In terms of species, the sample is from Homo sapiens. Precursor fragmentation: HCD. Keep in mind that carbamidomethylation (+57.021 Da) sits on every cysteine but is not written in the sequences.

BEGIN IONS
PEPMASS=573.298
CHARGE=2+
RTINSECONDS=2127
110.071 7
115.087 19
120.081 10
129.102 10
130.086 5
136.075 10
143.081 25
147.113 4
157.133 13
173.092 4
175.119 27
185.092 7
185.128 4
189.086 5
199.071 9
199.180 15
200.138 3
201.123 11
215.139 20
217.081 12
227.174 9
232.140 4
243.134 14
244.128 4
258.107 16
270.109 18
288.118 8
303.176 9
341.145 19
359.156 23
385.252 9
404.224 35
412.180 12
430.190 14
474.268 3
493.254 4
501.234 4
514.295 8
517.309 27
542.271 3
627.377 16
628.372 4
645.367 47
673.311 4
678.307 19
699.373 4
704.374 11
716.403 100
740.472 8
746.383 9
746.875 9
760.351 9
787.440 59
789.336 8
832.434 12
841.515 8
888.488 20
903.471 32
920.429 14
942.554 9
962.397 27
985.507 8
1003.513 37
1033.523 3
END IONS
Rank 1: AADTAAQITQR (near certain)
PTMs: none; Molecular formula: C46H80N16O18; Calculated monoisotopic mass: 1144.5836 Da; Matched intensity: 63%; Bonds covered: 9 of 10; Neutral mass: 1144.581 Da; Order taken from the database: none
Peak identities: 716.403 [y6], 787.440 [y7], 645.367 [y5], 1003.513 [y9], 404.224 [y3], 517.309 [y4], 175.119 [y1], 143.081 [b2], 359.156 [b4], 215.139 [int. IT], 888.488 [y8], 341.145 [b4-18], 115.087 [a2], 270.109 [int. ADT-18], 258.107 [b3], 430.190 [b5], 217.081 [int. DT], 412.180 [b5-18], 303.176 [y2], 199.071 [int. DT-18], 985.507 [y9-18], 288.118 [int. ADT], 189.086 [int. DT-28], 699.373 [y6-17], 493.254 [y9-18^2], 501.234 [b6], 173.092 [int. TA], 244.128 [int. TAA]